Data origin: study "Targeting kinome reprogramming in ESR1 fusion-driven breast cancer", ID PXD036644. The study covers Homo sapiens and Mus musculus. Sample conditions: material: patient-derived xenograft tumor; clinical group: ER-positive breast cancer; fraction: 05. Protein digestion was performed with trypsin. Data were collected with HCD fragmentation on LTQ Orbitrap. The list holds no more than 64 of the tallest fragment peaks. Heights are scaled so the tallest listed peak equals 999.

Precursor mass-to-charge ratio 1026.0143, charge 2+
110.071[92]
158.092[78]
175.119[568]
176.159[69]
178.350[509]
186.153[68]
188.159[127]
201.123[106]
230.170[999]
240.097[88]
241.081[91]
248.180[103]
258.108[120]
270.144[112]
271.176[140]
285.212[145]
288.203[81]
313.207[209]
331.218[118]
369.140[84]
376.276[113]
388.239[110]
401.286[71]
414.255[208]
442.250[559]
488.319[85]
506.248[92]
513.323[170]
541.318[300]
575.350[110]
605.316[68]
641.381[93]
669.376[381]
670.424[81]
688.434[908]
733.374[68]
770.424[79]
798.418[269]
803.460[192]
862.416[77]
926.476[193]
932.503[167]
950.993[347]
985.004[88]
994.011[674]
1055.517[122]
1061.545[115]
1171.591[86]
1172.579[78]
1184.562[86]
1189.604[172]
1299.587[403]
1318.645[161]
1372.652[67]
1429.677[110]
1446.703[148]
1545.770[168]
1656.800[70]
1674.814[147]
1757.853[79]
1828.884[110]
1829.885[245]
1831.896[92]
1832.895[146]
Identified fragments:
175.119	y1
288.203	y2
401.286	y3
488.319	y4
575.350	y5
688.434	y6
803.460	y7
932.503	y8
1061.545	y9
1189.604	y10
1318.645	y11
1446.703	y12
1545.770	y13
1674.814	y14
506.248	b2
605.316	b3
733.374	b4
862.416	b5
158.092	y1-NH3
271.176	y2-NH3
670.424	y6-H2O
1171.591	y10-H2O
1172.579	y10-NH3
1429.677	y12-NH3
1656.800	y14-H2O
442.250	b2-CH4SO
541.318	b3-CH4SO
669.376	b4-CH4SO
798.418	b5-CH4SO
926.476	b6-CH4SO
1055.517	b7-CH4SO
1184.562	b8-CH4SO
1299.587	b9-CH4SO
994.011	p-CH4SO(2+)
230.170	tag ion
Leading candidate: [+229.1629]-M[+15.9949]EVQEQEEDISSLIR
ID confidence: 0.99
Modified residues: a TMT 6/10/11-plex tag on the N-terminus and oxidation on M1
Molecular formula: C82[13C]4H144N21[15N]O33S
Explained intensity: 67%
Protein match: DNA-dependent protein kinase catalytic subunit (PRKDC, P78527)
Location: 3218-3232
Observed mass: 2050.014 Da